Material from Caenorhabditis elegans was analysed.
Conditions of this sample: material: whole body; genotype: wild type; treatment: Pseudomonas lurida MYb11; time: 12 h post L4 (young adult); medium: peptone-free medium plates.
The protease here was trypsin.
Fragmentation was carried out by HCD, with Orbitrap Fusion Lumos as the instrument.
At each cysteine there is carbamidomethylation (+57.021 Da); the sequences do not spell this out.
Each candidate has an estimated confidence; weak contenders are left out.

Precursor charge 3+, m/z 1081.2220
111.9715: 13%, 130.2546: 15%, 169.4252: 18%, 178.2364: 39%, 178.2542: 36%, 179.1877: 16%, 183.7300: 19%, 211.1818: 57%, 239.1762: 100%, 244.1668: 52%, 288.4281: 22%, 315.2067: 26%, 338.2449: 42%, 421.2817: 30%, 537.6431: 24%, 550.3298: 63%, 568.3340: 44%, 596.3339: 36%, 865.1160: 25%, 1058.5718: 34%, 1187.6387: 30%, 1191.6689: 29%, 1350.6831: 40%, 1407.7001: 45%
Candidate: (+26)-VIVTEIDPINALQAAMEGYEVTTLEEAAPK
Reliability: weak
Alternatives: -
Observed mass: 3240.644 Da
Peak annotations: 211.18: a2; 239.18: b2; 244.17: y2; 315.21: y3; 338.24: b3; 421.28: b4-H2O; 550.33: b5-H2O; 568.33: b5; 1058.57: y10; 1187.64: y11; 1191.67: b11; 1350.68: y12; 1407.70: y13